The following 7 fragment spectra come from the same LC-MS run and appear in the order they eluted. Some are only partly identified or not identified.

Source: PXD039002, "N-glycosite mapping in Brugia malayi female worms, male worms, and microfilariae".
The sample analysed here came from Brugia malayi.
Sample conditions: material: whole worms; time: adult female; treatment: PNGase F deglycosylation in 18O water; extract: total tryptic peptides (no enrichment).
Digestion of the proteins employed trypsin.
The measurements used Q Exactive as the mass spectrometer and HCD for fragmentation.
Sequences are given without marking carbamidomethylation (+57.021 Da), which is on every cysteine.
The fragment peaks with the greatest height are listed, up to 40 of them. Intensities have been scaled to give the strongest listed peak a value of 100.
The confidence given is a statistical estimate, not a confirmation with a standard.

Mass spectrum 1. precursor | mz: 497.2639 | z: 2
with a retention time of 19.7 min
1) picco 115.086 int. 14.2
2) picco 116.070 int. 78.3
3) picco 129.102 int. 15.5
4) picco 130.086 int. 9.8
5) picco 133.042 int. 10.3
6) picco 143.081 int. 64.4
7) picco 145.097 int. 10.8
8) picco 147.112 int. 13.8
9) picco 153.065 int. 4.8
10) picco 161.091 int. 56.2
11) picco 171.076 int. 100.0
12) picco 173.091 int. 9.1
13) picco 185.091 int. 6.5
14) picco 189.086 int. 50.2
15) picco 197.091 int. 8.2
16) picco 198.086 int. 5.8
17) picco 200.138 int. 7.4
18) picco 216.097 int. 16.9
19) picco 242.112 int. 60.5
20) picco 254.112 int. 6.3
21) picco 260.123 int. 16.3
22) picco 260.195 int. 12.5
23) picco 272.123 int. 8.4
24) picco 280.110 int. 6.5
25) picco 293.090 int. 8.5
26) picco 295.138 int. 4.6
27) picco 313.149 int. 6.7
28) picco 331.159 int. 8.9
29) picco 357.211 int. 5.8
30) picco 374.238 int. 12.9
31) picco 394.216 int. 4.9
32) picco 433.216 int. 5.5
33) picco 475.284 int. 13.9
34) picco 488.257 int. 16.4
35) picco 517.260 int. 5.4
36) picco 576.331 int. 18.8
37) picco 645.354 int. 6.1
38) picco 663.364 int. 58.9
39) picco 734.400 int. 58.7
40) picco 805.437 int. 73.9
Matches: {"STAASTTNLK": "firm, 99%"}
Fragment ions: 171.076 [b2-H2O+], 805.437 [y8+], 143.081 [int. AA], 242.112 [b3-H2O+], 663.364 [y6+], 734.400 [y7+], 161.091 [a2+], 189.086 [b2+], 576.331 [y5+], 216.097 [int. TN], 488.257 [parent-H2O++], 260.123 [b3+], 129.102 [y1-H2O+], 115.086 [int. AA-CO], 475.284 [y4+], 147.112 [y1+], 374.238 [y3+], 260.195 [y2+], 145.097 [int. TA-CO], 130.086 [y1-NH3+], 173.091 [int. TA], 331.159 [b4+], 313.149 [b4-H2O+], 645.354 [y6-H2O+], 198.086 [int. TN-H2O], 357.211 [y3-NH3+], 394.216 [y8-H2O++]

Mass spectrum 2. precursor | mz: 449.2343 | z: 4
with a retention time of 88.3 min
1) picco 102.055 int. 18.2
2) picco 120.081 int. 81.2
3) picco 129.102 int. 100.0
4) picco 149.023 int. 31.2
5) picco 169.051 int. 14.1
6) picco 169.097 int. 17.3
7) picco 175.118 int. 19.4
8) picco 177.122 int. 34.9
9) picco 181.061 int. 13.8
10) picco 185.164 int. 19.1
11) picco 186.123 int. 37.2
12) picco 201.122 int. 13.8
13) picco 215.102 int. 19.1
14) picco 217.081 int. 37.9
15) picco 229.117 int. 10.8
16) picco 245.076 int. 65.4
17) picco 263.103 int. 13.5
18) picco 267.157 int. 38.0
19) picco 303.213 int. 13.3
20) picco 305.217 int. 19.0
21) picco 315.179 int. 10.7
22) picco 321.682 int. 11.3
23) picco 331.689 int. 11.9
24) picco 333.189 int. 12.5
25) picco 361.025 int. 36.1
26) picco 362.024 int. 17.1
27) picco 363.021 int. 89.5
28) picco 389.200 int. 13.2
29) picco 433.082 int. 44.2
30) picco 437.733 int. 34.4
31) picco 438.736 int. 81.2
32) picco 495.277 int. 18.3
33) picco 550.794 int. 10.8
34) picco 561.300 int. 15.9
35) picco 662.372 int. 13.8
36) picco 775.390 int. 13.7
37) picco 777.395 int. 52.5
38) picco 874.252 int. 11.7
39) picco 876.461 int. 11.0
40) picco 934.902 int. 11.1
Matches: {"GKFDIDELVDEVEKR selected as M+2": "firm, 99%"}
Fragment ions: 120.081 [F immonium], 186.123 [b2+], 437.733 [y7++], 175.118 [y1+], 102.055 [E immonium], 169.097 [b2-NH3+], 561.300 [b5+], 775.390 [y6+], 303.213 [y2+], 333.189 [b3+], 321.682 [y5-H2O++], 315.179 [b3-H2O+]

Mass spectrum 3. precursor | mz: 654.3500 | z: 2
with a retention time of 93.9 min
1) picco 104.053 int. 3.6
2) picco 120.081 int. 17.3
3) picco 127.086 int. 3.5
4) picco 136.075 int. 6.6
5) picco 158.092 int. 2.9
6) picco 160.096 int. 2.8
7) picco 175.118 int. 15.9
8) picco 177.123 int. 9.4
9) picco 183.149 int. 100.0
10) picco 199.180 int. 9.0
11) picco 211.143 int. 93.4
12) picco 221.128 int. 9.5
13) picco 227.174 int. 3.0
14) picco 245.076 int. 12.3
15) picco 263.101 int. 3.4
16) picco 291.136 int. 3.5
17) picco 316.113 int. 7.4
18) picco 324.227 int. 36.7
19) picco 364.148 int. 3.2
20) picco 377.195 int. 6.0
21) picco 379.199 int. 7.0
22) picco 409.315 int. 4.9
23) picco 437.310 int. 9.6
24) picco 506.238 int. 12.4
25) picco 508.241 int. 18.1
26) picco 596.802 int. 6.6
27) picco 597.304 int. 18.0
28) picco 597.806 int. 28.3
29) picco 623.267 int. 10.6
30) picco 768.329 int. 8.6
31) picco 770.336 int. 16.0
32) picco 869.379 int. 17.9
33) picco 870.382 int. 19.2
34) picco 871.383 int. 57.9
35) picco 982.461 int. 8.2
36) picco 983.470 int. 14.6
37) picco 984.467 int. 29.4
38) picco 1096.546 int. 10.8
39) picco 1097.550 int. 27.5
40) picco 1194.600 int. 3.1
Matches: {"LPLITFDEAMR selected as M+2": "firm, 99%"}
Fragment ions: 183.149 [a2+], 211.143 [b2+], 871.383 [y7+ 2nd isotope], 324.227 [b3+], 984.467 [y8+ 2nd isotope], 597.806 [y10++ 2nd isotope], 870.382 [y7+ isotope], 597.304 [y10++ isotope], 869.379 [y7+], 120.081 [F immonium], 175.118 [y1+], 983.470 [y8+ isotope], 506.238 [y4+], 245.076 [int. DE], 437.310 [b4+], 199.180 [int. LI-CO], 768.329 [y6+], 982.461 [y8+], 316.113 [int. DEA], 596.802 [y10++], 377.195 [y3+], 409.315 [a4+], 104.053 [M immonium], 263.101 [int. FD], 364.148 [int. TFD], 227.174 [int. LI], 158.092 [y1-NH3+]

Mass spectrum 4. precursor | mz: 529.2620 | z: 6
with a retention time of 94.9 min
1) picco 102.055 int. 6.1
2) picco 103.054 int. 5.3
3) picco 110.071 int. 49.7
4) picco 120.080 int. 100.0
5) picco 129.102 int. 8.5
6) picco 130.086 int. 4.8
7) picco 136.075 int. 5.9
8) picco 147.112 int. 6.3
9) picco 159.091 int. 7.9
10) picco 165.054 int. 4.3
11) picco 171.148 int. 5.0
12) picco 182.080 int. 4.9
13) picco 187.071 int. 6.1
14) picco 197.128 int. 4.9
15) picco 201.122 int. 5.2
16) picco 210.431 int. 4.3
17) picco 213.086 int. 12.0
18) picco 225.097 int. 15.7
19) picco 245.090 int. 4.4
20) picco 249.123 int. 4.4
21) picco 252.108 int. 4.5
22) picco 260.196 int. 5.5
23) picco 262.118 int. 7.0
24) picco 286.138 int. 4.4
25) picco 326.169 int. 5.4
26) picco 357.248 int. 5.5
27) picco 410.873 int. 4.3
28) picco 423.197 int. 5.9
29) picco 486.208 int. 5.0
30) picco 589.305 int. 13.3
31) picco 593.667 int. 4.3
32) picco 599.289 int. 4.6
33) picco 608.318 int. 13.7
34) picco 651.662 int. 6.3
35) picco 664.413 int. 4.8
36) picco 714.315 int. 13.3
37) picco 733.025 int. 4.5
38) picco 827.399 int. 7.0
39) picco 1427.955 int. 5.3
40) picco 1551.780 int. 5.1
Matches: {"SHFGGLDIFNEEGWNHIAEVHN(deam)GHLPLK selected as M+2": "fair, 80%"}
Fragment ions: 120.080 [F immonium], 110.071 [H immonium], 225.097 [b2+], 608.318 [y11++], 714.315 [b7+], 589.305 [y15+++], 129.102 [y1-H2O+], 159.091 [W immonium], 262.118 [int. FN], 827.399 [b8+], 147.112 [y1+], 102.055 [E immonium], 187.071 [int. EG], 423.197 [int. N(deam)GHL], 357.248 [y3+], 260.196 [y2+], 486.208 [b5+], 664.413 [y6+], 130.086 [y1-NH3+], 599.289 [b6+], 252.108 [int. NH], 286.138 [int. GLD]

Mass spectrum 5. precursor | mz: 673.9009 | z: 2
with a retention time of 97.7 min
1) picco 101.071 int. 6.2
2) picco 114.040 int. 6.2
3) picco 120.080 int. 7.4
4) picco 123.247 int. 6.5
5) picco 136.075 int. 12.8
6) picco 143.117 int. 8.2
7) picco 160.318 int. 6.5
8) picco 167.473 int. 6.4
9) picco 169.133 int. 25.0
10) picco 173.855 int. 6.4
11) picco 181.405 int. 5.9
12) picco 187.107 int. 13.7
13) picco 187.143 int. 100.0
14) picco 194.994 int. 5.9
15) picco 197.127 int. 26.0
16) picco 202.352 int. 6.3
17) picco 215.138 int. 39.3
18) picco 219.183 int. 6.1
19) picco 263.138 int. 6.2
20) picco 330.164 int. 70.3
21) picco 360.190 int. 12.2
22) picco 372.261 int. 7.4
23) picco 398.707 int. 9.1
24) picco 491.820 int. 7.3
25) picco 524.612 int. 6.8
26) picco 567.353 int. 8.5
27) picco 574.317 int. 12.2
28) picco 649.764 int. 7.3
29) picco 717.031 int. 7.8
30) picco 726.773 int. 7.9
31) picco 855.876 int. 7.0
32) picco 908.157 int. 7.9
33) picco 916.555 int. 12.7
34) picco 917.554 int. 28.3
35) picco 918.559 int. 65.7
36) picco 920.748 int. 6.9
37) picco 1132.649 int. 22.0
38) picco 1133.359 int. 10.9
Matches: {"TLDVPVYVLAVR selected as M+2": "speculative, 35%"}
Fragment ions: 187.143 [a2+], 330.164 [b3+], 918.559 [y8+ 2nd isotope], 215.138 [b2+], 917.554 [y8+ isotope], 197.127 [b2-H2O+], 136.075 [Y immonium], 916.555 [y8+], 360.190 [int. PVY], 263.138 [int. VY]

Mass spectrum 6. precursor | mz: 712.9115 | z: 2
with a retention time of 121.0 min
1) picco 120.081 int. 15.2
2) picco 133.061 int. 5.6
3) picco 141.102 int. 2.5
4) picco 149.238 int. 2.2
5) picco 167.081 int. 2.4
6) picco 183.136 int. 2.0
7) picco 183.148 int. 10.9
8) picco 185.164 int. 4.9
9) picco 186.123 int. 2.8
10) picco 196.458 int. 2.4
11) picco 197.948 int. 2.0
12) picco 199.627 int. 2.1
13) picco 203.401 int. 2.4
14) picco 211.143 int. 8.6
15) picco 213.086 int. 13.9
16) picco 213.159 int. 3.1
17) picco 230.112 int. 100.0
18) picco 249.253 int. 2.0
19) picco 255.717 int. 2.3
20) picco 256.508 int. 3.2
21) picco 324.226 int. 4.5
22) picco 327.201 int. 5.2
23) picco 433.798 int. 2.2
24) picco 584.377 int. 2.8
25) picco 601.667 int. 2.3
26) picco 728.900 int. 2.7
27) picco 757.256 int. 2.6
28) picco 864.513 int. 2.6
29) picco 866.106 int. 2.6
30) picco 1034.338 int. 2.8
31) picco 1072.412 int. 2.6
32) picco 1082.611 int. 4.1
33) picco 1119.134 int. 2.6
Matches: {"LVNVDAPILFIPN": "fair, 70%"}
Fragment ions: 230.112 [y2+], 120.081 [F immonium], 213.086 [y2-NH3+], 183.148 [int. PI-CO], 211.143 [int. PI], 133.061 [y1+], 327.201 [b3+], 185.164 [a2+], 324.226 [int. PIL], 1082.611 [b10+], 213.159 [b2+], 584.377 [int. PILFI]

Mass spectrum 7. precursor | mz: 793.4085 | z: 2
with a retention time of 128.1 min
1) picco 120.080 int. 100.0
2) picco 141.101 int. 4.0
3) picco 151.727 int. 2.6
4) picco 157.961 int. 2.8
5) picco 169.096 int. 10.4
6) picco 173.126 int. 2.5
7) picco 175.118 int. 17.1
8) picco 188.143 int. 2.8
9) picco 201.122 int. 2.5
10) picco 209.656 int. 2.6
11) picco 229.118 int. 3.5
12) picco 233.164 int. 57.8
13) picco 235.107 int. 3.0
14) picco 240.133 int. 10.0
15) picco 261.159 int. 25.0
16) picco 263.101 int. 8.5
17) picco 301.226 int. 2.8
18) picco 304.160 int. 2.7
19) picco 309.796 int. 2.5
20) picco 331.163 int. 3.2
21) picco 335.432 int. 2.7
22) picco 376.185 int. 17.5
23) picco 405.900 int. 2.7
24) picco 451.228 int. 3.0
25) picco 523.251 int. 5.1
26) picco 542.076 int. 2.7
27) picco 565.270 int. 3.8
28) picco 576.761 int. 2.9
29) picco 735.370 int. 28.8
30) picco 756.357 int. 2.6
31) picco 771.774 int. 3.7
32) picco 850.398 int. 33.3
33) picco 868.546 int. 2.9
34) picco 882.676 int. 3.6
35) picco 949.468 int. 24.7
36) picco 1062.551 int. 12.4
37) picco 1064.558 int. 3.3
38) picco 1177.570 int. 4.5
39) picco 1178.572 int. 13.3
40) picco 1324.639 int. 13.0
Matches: {"FLFDLVDGLNFER selected as M+1": "firm, 99%"}
Fragment ions: 120.080 [F immonium], 233.164 [a2+], 850.398 [y7+], 735.370 [y6+], 261.159 [b2+], 949.468 [y8+], 376.185 [int. LFD], 175.118 [y1+], 1178.572 [y10+ isotope], 1324.639 [y11+], 1062.551 [y9+], 263.101 [int. FD], 523.251 [b4+], 1177.570 [y10+], 565.270 [y4+], 229.118 [int. DL], 451.228 [y3+], 235.107 [int. FD-CO], 304.160 [y2+], 201.122 [int. DL-CO]